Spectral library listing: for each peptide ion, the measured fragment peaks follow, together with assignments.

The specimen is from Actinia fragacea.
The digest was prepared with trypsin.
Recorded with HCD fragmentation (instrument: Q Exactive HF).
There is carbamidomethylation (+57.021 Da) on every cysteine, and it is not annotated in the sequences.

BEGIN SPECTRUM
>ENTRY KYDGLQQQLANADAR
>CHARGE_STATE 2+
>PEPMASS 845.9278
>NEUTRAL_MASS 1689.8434
mass I(rel) assignment
110.072 13
129.103 54
136.076 8 immonium Y
140.048 5
147.113 10
155.093 9
175.119 37 y1
199.108 5
210.152 19
237.136 10
246.157 100 y2
246.181 5
249.099 8
266.125 17
292.166 8 b2
303.783 5
303.800 5
361.185 10 y3
373.171 6
389.183 6 b3-H2O
407.193 21 b3
414.199 11 internal-DGLQ
421.209 5 y8-NH3 2+
432.223 9 y4
457.204 6
469.204 6
486.229 5
488.285 7
498.228 9
529.236 7 y5-NH3
546.264 15 y5
549.306 14 a5
577.299 14 b5
594.324 5
601.269 5
613.270 5
617.300 27 y6
705.356 11 b6
716.393 5
730.383 31 y7
793.334 8
827.426 16
828.425 17
828.908 5
833.419 8 b7
836.931 6 p-H2O 2+
837.420 31 p-NH3 2+
858.443 24 y8
946.463 5
961.476 5 b8
969.480 5 y9-NH3
986.500 38 y9
1074.562 7 b9
1097.539 5 y10-NH3
1114.561 37 y10
1145.595 7 b10
1227.645 6 y11
1284.664 40 y12
1348.648 7
1399.691 33 y13
1425.729 16
1428.667 6 b13-NH3
1445.695 18 b13
1562.756 17 y14
END SPECTRUM
Probability correct: 99%

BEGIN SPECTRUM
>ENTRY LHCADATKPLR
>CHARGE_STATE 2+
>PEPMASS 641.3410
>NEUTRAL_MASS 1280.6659
mass I(rel) assignment
110.072 22 immonium H
114.612 4
119.082 4
129.103 15
131.118 2
133.043 4 immonium C(cam)
136.076 10
147.113 5
156.077 3
166.061 22
171.076 2
175.119 10 y1
178.134 4
181.308 2
186.124 3
187.108 3
201.087 3
204.134 2
223.156 17 a2
234.124 19
235.145 4
245.349 3
251.151 74 b2
262.086 3
298.098 7 internal-HC
303.791 5
306.481 3
385.256 8 y3
411.182 20 b3
482.214 3 b4
513.351 3 y4
516.268 10 y9 2+
552.225 3
562.227 3
575.792 3 y10-H2O 2+
584.799 46 y10 2+
589.788 4
592.247 6
614.399 4 y5
623.821 8
631.774 5
632.271 6
685.436 23 y6
800.462 11 y7
807.348 4
840.605 3
857.412 3
871.501 28 y8
887.488 3
1007.422 3
1013.514 3 y9-H2O
1014.503 6 y9-NH3
1031.531 100 y9
1053.428 3
1208.819 3
END SPECTRUM
Probability correct: 99%

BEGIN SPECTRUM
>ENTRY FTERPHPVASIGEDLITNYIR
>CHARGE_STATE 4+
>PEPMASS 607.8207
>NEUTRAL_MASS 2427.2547
mass I(rel) assignment
102.055 6 immonium E
120.081 5 immonium F
136.075 8 immonium Y
143.118 7 internal-VA-CO
147.112 5
171.112 4 internal-VA
175.118 16 y1
187.071 7 internal-GE
187.107 5
199.180 47 internal-LI-CO
201.123 4 internal-SI
204.133 8
210.066 6
216.097 8 internal-TN
227.174 20 internal-LI
229.118 4 internal-DL
286.138 7
288.202 6 y2
302.096 9 internal-GED
317.217 8
342.201 15 internal-DLI
379.159 6 internal-TNY
413.274 4
415.180 5 internal-IGED
451.265 12 y3
468.755 10
482.751 8 b8 2+
502.214 5
517.332 6
518.270 16 b9 2+
548.278 4 y4-NH3
552.780 30 b10-H2O 2+
561.785 23 b10 2+
565.307 28 y4
574.352 3
604.328 6
618.329 7 b11 2+
622.326 5
646.372 5
646.838 12 b12 2+
649.328 5 y5-NH3
655.288 5
666.354 100 y5
711.358 13 b13 2+
740.378 3 a6
744.456 6
759.864 4 b14-H2O 2+
760.370 6 b14-H2O 2+ isotope
768.375 33 b6
768.872 99 b14 2+
775.413 17
779.438 34 y6
825.413 13 b15 2+
831.488 10
874.483 16
892.520 4 y7
936.494 4
964.493 7 b8
989.511 69
1035.530 10 b9
1045.585 6
1102.594 15
1122.561 4 b10
1536.738 3 b14
END SPECTRUM
Probability correct: 99%